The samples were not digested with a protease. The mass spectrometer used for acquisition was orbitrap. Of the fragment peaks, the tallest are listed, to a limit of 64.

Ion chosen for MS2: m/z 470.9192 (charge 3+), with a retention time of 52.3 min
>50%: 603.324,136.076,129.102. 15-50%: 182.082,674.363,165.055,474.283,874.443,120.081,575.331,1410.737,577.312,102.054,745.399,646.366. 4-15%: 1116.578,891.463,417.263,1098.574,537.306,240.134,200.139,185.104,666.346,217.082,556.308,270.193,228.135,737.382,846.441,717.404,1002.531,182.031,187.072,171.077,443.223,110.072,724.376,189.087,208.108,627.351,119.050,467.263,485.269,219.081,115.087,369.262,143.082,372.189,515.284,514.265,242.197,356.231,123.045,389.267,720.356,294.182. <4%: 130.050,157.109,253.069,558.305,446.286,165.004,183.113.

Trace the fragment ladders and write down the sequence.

The neutral mass is 1409.736 Da for the 3+ precursor at m/z 470.9192.

Starting from water plus a proton (19.018), the y series reads from the C-terminus:
y1 182.082: +163.064 = Y
y 537.306: +355.224 = a gap, left open
y 666.346: +129.040 = E
y 737.382: +71.036 = A
Last y ion to MH+: 673.36 = a gap, left open

With a proton (1.007) as the starting point, the b ladder from the N-terminus reads:
b2 270.193: +269.186 = a gap, perhaps L/I + R
b3 417.263: +147.070 = F
b4 474.283: +57.020 = G
b5 603.324: +129.041 = E
b6 674.363: +71.039 = A
b7 745.399: +71.036 = A
b8 874.443: +129.044 = E
b9 1002.531: +128.088 = K
b10 1116.578: +114.047 = N
Interval from the last b ion to the full peptide (MH+ less H2O): 276.15 = a gap, perhaps L/I + Y

From b 1116.578, y 182.082 and the neutral mass: 113.09 = L/I

Partial sequence: [269.186 Da]FGEAAEKNLY. L is written for L/I.

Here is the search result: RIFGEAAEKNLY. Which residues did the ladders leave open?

RI weighs 269.185, for the gap of 269.186.
Whole peptide: calculated 1409.730 Da, measured 1409.736.

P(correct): 99%
Fragment ions: 182.082 y1 | 537.306 y4 | 666.346 y5 | 737.382 y6 | 270.193 b2 | 417.263 b3 | 474.283 b4 | 603.324 b5 | 674.363 b6 | 745.399 b7 | 874.443 b8 | 1002.531 b9 | 1116.578 b10 | 720.356 y6-NH3 | 1098.574 b10-H2O | 242.197 a2 | 389.267 a3 | 446.286 a4 | 575.331 a5 | 646.366 a6 | 717.404 a7 | 1410.737 p | 115.087 int. AA-CO | 143.082 int. AA | 187.072 int. GE | 200.139 int. NL-CO | 228.135 int. NL | 356.231 int. KNL | 372.189 int. EKN | 443.223 int. AEKN | 485.269 int. EKNL | 102.054 imm E | 120.081 imm F | 136.076 imm Y